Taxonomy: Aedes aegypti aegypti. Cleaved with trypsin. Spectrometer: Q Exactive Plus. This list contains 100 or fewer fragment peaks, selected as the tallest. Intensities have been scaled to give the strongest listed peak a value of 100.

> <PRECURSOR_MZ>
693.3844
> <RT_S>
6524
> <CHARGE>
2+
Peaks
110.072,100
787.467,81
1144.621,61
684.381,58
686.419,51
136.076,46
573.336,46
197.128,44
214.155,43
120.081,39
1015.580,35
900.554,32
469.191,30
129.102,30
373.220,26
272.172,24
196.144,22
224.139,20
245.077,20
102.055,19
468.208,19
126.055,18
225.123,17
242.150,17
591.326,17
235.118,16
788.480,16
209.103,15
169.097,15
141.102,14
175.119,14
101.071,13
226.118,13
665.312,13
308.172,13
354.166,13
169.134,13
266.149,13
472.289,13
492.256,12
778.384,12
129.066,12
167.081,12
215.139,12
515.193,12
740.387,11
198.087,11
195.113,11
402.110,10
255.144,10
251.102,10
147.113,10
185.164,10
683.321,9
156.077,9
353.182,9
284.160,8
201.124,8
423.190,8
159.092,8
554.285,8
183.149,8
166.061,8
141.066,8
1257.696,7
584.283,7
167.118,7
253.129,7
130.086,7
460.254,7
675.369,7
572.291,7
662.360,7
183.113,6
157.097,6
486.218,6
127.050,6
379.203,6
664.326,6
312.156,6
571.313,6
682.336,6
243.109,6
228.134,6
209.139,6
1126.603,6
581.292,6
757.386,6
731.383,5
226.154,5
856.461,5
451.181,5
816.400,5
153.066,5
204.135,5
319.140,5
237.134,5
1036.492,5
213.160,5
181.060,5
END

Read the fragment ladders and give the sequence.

Converting the precursor at m/z 693.3844 (2+) to neutral mass gives 1384.754 Da.

y ions, from the C-terminus, starting at water plus a proton (19.018):
y1 175.119: +156.101 = R
y2 272.172: +97.053 = P
y3 373.220: +101.048 = T
y4 472.289: +99.069 = V
y5 573.336: +101.047 = T
y6 686.419: +113.083 = L/I
y7 787.467: +101.048 = T
y8 900.554: +113.087 = L/I
y9 1015.580: +115.026 = D
y10 1144.621: +129.041 = E
y11 1257.696: +113.075 = L/I
The gap from the last y ion to the whole peptide (MH+) is 128.07, which corresponds to Q

Start at 1.007 (a proton) and follow the b series from the N-terminus:
b2 242.150: +241.143 = a gap (could be L/I + Q, in either order)
b4 486.218: +244.068 = a gap (could be D + E, in either order)

The peptide QLEDLTLTVTPR is the match, with a theoretical mass of 1384.756 Da. These steps cannot tell L from I.

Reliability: 0.99
Fragment annotation: 175.119 is y1, 272.172 is y2, 373.220 is y3, 472.289 is y4, 573.336 is y5, 686.419 is y6, 787.467 is y7, 900.554 is y8, 1015.580 is y9, 1144.621 is y10, 1257.696 is y11, 242.150 is b2, 486.218 is b4, 255.144 is y2-NH3, 1126.603 is y10-H2O, 224.139 is b2-H2O, 225.123 is b2-NH3, 353.182 is b3-H2O, 354.166 is b3-NH3, 468.208 is b4-H2O, 469.191 is b4-NH3, 581.292 is b5-H2O, 682.336 is b6-H2O, 683.321 is b6-NH3, 101.071 is a1, 214.155 is a2, 684.381 is precursor-H2O++, 183.113 is internal-TV-H2O, 197.128 is internal-LT-H2O, 201.124 is internal-TV, 215.139 is internal-LT, 245.077 is internal-ED, 102.055 is imm. E